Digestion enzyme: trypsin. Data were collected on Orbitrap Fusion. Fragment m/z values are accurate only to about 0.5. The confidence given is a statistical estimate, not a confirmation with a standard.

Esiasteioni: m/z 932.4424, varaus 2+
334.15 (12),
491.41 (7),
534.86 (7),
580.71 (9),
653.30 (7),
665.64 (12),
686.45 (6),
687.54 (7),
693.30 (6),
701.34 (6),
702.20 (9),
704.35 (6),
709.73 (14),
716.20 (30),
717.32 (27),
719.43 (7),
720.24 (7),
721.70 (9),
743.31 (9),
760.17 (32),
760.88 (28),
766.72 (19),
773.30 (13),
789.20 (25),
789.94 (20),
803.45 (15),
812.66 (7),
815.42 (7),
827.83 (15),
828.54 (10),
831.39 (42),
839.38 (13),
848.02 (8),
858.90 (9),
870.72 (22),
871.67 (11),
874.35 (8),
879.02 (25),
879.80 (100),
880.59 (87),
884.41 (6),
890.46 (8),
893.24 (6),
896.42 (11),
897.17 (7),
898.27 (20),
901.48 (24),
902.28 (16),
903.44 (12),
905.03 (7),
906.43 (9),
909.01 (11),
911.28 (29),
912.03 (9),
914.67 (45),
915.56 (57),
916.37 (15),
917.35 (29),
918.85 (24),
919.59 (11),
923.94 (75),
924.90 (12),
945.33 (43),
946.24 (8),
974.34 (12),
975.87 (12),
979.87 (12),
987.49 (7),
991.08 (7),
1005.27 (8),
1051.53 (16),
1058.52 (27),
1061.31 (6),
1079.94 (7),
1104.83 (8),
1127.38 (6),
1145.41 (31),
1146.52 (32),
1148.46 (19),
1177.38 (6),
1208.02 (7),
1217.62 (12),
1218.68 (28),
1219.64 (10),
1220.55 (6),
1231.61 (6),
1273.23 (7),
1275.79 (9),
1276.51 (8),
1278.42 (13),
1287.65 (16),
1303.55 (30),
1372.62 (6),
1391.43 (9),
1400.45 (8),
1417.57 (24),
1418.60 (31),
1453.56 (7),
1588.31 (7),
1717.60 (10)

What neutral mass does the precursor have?
1862.870 Da, where the mass equals 2 times (m/z − 1.00728).

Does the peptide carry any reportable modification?
None.

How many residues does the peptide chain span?
Residues: 17.

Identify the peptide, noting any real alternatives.
- DAFINGTSLNDPQSQEK 0.99

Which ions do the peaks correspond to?
334.15 → b3
491.41 → y4
701.34 → b7-H2O
702.20 → b7-NH3
716.20 → y6
719.43 → b7
789.20 → b8-NH3
831.39 → y7
839.38 → y15++
901.48 → b9-H2O
902.28 → b9-H2O iso1
945.33 → y8
946.24 → y8 iso1
1058.52 → y9
1127.38 → y10-H2O
1145.41 → y10
1148.46 → b11
1303.55 → y12
1400.45 → y13-NH3
1417.57 → y13
1717.60 → b16

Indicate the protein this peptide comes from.
Uncharacterized protein (B2M23_14050, A0AAC9QVU2), residues 86 to 102 (other genes whose proteins hold it: 1).